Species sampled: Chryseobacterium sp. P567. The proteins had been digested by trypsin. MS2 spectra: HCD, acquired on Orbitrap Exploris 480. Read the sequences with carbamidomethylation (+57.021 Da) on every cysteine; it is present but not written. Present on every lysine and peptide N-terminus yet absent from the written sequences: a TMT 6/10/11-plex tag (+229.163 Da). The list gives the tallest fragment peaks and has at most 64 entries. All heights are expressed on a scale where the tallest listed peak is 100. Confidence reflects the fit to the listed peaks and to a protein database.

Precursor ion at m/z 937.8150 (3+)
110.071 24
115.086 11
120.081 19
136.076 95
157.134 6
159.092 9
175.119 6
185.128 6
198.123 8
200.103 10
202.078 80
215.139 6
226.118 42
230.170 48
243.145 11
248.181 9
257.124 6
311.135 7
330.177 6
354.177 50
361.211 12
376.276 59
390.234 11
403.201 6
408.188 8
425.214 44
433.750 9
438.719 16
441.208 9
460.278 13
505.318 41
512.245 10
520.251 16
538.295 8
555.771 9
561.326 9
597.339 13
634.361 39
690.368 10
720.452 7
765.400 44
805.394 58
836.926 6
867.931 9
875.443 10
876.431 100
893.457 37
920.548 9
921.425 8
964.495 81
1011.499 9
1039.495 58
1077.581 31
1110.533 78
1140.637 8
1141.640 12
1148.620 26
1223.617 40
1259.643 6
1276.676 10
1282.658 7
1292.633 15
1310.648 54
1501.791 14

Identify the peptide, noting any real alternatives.
MVTEDAYALSPQQAIAQMEEK (very strong, 99%)

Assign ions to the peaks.
876.431 (b6) | 136.076 (Imm-Y) | 964.495 (y6) | 1110.533 (b8) | 376.276 (y1) | 1039.495 (b7) | 805.394 (b5) | 1310.648 (b10) | 354.177 (int(PQQ)) | 230.170 (whole tag) | 425.214 (int(PQQA)) | 765.400 (y4) | 226.118 (int(PQ)) | 505.318 (y2) | 1223.617 (b9) | 634.361 (y3) | 893.457 (y5) | 1077.581 (y7) | 1148.620 (y8) | 438.719 (y5-NH3^2+) | 1292.633 (b10-H2O) | 1501.791 (y11) | 460.278 (b2) | 361.211 (b1) | 875.443 (y5-H2O) | 200.103 (int(QA)) | 1276.676 (y9) | 690.368 (b4) | 1011.499 (a7) | 561.326 (b3) | 441.208 (int(SPQQ)) | 198.123 (int(PQ-CO)) | 538.295 (int(PQQAI)) | 1282.658 (a10) | 185.128 (int(AL)) | 1259.643 (y9-NH3) | 157.134 (int(AL-CO)) | 257.124 (int(QQ))

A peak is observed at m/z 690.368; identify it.
Ion: b4. m/z: 690.368. Corresponds to the first 4 residues (MVTE), charge 1+.

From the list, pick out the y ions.
y1, y2, y3, y4, y5, y6, y7, y8, y9 and y11.

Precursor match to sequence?
Theory gives m/z 937.8151; the error is then -0.2 ppm.